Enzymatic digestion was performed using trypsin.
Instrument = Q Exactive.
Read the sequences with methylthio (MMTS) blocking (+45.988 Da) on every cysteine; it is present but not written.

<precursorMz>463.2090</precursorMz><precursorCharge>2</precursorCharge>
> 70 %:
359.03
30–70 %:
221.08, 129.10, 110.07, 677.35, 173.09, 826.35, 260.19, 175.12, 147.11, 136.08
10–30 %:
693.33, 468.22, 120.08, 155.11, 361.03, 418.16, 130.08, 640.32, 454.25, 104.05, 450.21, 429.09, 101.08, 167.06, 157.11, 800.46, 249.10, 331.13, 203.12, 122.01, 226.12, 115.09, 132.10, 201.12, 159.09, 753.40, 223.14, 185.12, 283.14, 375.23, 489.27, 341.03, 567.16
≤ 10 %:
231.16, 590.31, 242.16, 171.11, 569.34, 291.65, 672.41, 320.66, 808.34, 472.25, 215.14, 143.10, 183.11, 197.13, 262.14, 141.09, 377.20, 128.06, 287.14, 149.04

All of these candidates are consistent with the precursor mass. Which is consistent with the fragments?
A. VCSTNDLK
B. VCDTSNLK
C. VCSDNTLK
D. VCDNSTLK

A (VCSTNDLK). Matched ions (b and y): 7 for A, 4 for B, 5 for C and 4 for D.

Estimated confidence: 0.99
Annotation: y1 147.11, y2 260.19, y3 375.23, y4 489.27, y5 590.31, y6 677.35, y7 826.35, y5-17^2+ 287.14, y7-18 808.34